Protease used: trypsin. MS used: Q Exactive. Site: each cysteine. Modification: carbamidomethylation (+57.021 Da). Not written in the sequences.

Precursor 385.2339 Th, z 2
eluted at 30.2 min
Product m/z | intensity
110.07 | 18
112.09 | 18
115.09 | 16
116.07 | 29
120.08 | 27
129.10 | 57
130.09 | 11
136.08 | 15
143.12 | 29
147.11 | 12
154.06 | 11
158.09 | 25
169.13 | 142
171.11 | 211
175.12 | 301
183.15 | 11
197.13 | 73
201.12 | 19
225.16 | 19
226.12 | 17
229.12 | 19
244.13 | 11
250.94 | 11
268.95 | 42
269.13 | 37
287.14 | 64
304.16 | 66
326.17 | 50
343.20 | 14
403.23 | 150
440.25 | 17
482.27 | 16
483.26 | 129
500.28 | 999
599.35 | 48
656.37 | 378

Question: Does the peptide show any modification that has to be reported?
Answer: Negative.

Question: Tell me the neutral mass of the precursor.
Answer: 768.453 Da, from (m/z − 1.00728) × 2.

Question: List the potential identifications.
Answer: {"IGVPVER": "confident"}

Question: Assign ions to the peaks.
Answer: 112.09 = immonium R-17, 143.12 = a2, 158.09 = y1-17, 169.13 = int(VP-28), 171.11 = b2, 175.12 = y1, 197.13 = int(VP), 201.12 = int(VE-28), 229.12 = int(VE), 287.14 = y2-17, 304.16 = y2, 326.17 = int(PVE), 403.23 = y3, 482.27 = y4-18, 483.26 = y4-17, 500.28 = y4, 599.35 = y5, 656.37 = y6

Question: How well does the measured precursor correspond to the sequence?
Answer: Referenced to the computed m/z of 385.2320, the error is +5.0 ppm.

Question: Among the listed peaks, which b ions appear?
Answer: b2.